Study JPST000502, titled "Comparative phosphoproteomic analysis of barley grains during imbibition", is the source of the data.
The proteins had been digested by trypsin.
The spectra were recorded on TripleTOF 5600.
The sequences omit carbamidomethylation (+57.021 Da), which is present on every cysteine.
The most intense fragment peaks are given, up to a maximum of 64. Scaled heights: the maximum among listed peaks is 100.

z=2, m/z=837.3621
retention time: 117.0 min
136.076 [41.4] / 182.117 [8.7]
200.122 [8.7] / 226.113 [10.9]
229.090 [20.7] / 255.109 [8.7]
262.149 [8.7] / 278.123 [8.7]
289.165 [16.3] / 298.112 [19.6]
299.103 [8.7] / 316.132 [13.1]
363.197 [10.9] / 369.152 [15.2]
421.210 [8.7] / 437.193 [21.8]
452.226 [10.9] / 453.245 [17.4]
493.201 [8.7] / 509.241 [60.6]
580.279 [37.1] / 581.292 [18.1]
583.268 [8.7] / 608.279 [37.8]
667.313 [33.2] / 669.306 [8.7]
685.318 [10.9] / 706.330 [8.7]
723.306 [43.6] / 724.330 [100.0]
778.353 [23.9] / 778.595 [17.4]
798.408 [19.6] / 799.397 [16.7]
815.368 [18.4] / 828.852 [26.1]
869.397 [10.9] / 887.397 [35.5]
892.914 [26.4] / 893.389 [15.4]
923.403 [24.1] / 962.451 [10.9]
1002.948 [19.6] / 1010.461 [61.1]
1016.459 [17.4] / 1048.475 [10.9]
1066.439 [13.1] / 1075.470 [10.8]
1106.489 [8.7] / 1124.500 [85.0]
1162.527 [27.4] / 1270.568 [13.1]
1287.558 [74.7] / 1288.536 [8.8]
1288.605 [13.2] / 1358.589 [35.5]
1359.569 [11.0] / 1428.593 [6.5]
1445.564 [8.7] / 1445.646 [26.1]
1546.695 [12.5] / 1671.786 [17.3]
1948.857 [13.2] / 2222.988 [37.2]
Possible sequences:
1. NNSAYNSSIDNMTSR - high
Chemical formula: C65H104N22O28S; Theoretical neutral mass: 1672.7111 Da; Precursor error: -0.9 ppm; Explained intensity: 36%; Cleavages seen: 9 of 14
Labelled peaks: 1124.500 y10, 1287.558 y11, 1010.461 y9, 723.306 y6, 136.076 Imm-Y, 608.279 y5, 1358.589 y12, 828.852 precursor-NH3++, 229.090 b2, 298.112 b3-H2O, 369.152 b4-H2O, 1066.439 b10, 363.197 y3, 1106.489 y10-H2O, 262.149 y2, 1428.593 y13-NH3